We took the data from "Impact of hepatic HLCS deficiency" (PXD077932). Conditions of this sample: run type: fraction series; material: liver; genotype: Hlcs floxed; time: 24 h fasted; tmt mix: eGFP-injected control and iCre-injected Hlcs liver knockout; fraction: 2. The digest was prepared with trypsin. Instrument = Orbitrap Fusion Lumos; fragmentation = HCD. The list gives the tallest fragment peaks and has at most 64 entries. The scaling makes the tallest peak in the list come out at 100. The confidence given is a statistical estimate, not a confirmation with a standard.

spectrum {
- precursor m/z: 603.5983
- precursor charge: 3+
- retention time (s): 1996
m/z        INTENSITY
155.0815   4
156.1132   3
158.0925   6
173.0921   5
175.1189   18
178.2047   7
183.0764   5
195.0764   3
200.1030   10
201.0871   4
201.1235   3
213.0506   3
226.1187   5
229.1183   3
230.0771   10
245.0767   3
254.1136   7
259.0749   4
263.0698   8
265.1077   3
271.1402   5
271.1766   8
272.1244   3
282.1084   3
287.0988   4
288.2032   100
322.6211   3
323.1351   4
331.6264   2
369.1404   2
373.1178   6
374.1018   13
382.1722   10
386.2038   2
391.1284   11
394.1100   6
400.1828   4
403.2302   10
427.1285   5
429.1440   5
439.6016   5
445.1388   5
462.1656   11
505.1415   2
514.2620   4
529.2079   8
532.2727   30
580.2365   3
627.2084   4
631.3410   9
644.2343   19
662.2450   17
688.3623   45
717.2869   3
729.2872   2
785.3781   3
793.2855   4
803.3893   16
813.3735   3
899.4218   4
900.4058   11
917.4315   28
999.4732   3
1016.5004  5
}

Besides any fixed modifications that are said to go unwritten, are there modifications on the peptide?
Yes. Present: oxidation on M5.

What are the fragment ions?
175.12 -> y1 +R; 288.20 -> y2 +L; 403.23 -> y3 +D; 532.27 -> y4 +E; 631.34 -> y5 +V; 688.36 -> y6 +G; 803.39 -> y7 +D; 917.43 -> y8 +N; 1016.50 -> y9 +V; 201.09 -> b2 +EA; 272.12 -> b3 +A; 400.18 -> b4 +Q; 662.25 -> b6 +M[Oxidation]D; 793.29 -> b7 +M; 158.09 -> y1-NH3; 271.18 -> y2-NH3; 386.20 -> y3-NH3; 514.26 -> y4-H2O; 785.38 -> y7-H2O; 899.42 -> y8-H2O; 900.41 -> y8-NH3; 999.47 -> y9-NH3; 183.08 -> b2-H2O; 254.11 -> b3-H2O; 382.17 -> b4-H2O; 529.21 -> b5-H2O; 644.23 -> b6-H2O; 729.29 -> b7-CH4SO; 173.09 -> a2; 200.10 -> int(AQ); 201.12 -> int(VE-CO); 229.12 -> int(VE); 230.08 -> int(ND); 245.08 -> int(ED); 263.07 -> int(M[Oxidation]D); 271.14 -> int(AAQ); 287.10 -> int(NDG); 391.13 -> int(QM[Oxidation]D); 394.11 -> int(M[Oxidation]DM); 462.17 -> int(AQM[Oxidation]D)

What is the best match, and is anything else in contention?
EAAQM[Oxidation]DMVNDGVEDLR
Confidence: 0.99
Lower-ranked matches: none close

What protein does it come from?
Glutathione S-transferase P 1 (Gstp1, P19157), residues 86 to 101.

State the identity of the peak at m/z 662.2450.
The ion b6 accounts for m/z 662.2450: the first 6 residues (EAAQMD), charge 1+.